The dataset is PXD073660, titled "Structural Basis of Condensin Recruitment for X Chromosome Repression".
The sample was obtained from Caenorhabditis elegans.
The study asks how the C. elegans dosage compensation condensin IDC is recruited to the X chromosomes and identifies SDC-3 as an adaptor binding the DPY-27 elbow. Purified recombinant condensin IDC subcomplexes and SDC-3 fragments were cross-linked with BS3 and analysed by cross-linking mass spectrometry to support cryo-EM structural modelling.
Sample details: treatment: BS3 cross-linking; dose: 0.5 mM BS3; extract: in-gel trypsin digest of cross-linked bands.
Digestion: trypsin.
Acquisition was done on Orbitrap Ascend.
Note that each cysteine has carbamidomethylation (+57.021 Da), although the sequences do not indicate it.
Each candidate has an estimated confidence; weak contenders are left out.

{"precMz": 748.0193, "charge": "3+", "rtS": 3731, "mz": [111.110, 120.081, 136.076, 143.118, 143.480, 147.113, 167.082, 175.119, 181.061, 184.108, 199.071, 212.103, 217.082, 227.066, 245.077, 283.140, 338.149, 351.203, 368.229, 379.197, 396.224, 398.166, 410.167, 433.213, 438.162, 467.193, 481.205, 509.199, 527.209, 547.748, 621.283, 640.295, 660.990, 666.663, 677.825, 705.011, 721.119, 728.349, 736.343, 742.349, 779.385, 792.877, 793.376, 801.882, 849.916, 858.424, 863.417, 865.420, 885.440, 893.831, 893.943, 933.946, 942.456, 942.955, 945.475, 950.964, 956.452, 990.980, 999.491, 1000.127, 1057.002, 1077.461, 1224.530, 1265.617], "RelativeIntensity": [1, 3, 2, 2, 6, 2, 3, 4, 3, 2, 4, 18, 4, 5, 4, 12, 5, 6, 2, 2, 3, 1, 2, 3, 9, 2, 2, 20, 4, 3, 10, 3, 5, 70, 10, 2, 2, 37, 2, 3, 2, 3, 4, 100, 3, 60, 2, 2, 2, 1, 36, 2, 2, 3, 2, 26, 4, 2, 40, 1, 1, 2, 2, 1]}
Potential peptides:
1) EDPNALFTLFNDRIEEM(+31.99)R, probable, 90%
Calculated mass: 2241.0372 Da | Precursor error: -0.5 ppm | Explained intensity: 89% | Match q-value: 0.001 | Organism: Caenorhabditis elegans | Order not shown by the fragments: N11-D12, R13-E15
Interpreted peaks: F immonium = 120.081 | y(1) = 175.119 | internal PN-CO = 184.108 | internal PN = 212.103 | a(2) = 217.082 | b(2)-H2O = 227.066 | b(2) = 245.077 | internal PNA = 283.140 | y(2) = 338.149 | internal PNAL = 396.224 | internal DPNA = 398.166 | y(6)^2+ = 433.213 | b(4)-H2O = 438.162 | y(3) = 467.193 | b(5)-H2O = 509.199 | b(5) = 527.209 | y(8)^2+ = 547.748 | y(9)^2+ = 621.283 | b(6) = 640.295 | y(16)^3+ = 666.663 | y(10)^2+ = 677.825 | y(11)^2+ = 728.349 | parent-NH3^3+ = 742.349 | y(12)-H2O^2+ = 792.877 | y(12)-NH3^2+ = 793.376 | y(12)^2+ = 801.882 | y(13)-NH3^2+ = 849.916 | y(13)^2+ = 858.424 | y(6) = 865.420 | y(14)^2+ = 893.943 | y(15)-NH3^2+ = 942.456 | y(15)-NH3^2+ isotope = 942.955 | y(15)^2+ = 950.964 | y(16)-NH3^2+ = 990.980 | y(16)^2+ = 999.491 | y(17)^2+ = 1057.002 | y(8)-NH3 = 1077.461 | y(9)-NH3 = 1224.530